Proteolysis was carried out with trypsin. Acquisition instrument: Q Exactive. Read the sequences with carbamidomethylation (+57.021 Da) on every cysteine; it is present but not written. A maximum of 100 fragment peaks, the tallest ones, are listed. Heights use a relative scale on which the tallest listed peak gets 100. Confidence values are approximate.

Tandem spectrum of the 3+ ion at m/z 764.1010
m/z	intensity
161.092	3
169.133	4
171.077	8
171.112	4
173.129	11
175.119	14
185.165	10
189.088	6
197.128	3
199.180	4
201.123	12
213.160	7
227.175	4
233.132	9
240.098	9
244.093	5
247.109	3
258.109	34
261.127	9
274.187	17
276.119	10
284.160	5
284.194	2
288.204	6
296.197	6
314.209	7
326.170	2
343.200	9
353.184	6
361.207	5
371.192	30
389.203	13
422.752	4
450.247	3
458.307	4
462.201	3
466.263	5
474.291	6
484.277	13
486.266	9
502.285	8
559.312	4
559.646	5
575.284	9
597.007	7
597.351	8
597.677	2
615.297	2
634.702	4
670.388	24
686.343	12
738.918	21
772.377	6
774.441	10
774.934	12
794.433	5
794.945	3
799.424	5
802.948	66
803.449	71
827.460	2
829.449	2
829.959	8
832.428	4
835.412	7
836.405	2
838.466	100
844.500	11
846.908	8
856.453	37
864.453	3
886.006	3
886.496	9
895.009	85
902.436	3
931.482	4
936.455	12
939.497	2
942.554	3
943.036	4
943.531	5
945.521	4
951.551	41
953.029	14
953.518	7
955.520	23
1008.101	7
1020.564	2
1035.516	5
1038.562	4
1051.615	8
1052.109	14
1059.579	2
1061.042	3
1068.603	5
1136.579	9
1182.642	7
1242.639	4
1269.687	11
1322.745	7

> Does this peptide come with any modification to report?
Negative.

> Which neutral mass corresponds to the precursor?
2289.281 Da, where the mass equals 3 times (m/z − 1.00728).

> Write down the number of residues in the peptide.
Peptide length = 22 residues.

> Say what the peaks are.
- y1, 175.119
- y4, 458.307
- y7, 844.500
- y7++, 422.752
- y12++, 670.388
- y13++, 738.918
- y14++, 774.441
- y15++, 802.948
- y16++, 838.466
- y17++, 895.009
- y18++, 951.551
- y19++, 1008.101
- y20++, 1051.615
- b2, 189.088
- b3, 276.119
- b4, 389.203
- b5, 502.285
- y12-NH3, 1322.745
- y15-NH3++, 794.433
- y16-NH3++, 829.959
- y17-H2O++, 886.006
- y17-NH3++, 886.496
- y18-NH3++, 943.036
- b2-H2O, 171.077
- b3-H2O, 258.109
- b4-H2O, 371.192
- b5-H2O, 484.277
- a2, 161.092
- a4, 361.207
- a5, 474.291
- int PV-CO, 169.133
- int VA, 171.112
- int SL-CO, 173.129
- int PV, 197.128
- int LL-CO, 199.180
- int SL, 201.123
- int LL, 227.175
- int SLL-H2O, 296.197
- int SLL, 314.209
- int LDRT, 486.266
- y15++ 13C, 803.449
- y18-NH3++ 13C, 943.531
- y20++ 13C, 1052.109

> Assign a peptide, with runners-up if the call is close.
STSLLLAGAHPVALDRTELLGR
Est. probability: 0.99

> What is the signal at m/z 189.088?
At m/z 189.088: b2, corresponding to the first 2 residues (ST), charge 1+.

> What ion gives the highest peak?
m/z 838.466 is due to y16++, that is, the last 16 residues (AGAHPVALDRTELLGR), charge 2+.

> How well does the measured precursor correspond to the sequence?
m/z (calc) = 764.1008; error = +0.3 ppm.